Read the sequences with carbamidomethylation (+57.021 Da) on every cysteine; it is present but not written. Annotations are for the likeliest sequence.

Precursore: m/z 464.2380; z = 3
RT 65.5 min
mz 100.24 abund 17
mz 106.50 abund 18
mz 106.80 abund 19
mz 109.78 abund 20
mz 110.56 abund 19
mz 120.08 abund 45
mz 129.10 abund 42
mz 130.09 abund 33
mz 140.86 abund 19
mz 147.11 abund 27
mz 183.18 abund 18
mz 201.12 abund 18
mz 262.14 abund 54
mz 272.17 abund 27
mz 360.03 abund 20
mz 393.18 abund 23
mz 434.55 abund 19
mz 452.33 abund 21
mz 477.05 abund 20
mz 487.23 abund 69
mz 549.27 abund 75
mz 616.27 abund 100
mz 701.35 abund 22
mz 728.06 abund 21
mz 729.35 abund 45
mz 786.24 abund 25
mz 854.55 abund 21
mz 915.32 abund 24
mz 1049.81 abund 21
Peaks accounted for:
| m/z | ion |
|---|---|
| 147.11 | y1+ |
| 262.14 | y2+ |
| 393.18 | y3+ |
| 549.27 | y5+ |
| 487.23 | b5+ |
| 616.27 | b6+ |
| 729.35 | b7+ |
| 129.10 | y1-H2O+ |
| 130.09 | y1-NH3+ |
| 701.35 | a7+ |
Likeliest peptide: GRGTDELLGVMDK
Est. probability: 0.99
Intensity explained: 54%
Backbone bonds with an ion: 7 of 12
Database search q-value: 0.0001
From protein: 2-amino-3-ketobutyrate coenzyme A ligase, mitochondrial (GCAT, A0A671YMF8)
Location: 249-261
Taxon: Sparus aurata
Measured neutral mass: 1389.692 Da

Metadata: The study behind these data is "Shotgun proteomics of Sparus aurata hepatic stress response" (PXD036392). Species: Sparus aurata. Experimental condition: material: liver; trial: net handling; time: 45 days. For digestion, trypsin was used. These spectra were measured on Q Exactive.